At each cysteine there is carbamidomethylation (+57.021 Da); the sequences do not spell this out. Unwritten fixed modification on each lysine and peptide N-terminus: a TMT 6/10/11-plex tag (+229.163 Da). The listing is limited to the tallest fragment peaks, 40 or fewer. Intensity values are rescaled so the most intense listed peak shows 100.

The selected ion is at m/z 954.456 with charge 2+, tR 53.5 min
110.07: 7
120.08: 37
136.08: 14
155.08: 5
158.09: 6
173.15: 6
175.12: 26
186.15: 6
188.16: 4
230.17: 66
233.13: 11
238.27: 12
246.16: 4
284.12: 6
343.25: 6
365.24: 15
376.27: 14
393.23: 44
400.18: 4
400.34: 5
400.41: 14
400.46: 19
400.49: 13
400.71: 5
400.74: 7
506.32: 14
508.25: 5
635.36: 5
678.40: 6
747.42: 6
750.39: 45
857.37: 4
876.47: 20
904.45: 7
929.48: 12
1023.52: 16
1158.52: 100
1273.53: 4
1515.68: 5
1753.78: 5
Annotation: [(175.12, "y1"), (246.16, "y2"), (393.23, "y3"), (508.25, "y4"), (857.37, "y7"), (1158.52, "y10"), (1273.53, "y11"), (506.32, "b2"), (635.36, "b3"), (750.39, "b4"), (904.45, "b6"), (1515.68, "b11"), (158.09, "y1-NH3"), (365.24, "a1"), (876.47, "a6"), (155.08, "int(PG)"), (120.08, "Imm-F"), (136.08, "Imm-Y"), (230.17, "tag ion")]
Ranked matches:
  YIEDPGFGYEDFAR	near certain, 99%
Modifications: only the fixed ones; Monoisotopic mass: 1906.8940 Da; Matched intensity: 70%; Bonds covered: 9 of 13; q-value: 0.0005; Protein: Sestrin 3 (Sesn3, A0ABK0LZQ4); Location: 364-377; Species: Rattus norvegicus; Residues the ladder does not order: Y1-I2, P5-G6, G8-E10

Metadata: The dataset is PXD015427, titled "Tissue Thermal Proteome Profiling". Sample from Rattus norvegicus. Peptides were generated by digestion with trypsin. Acquired on Q Exactive with HCD.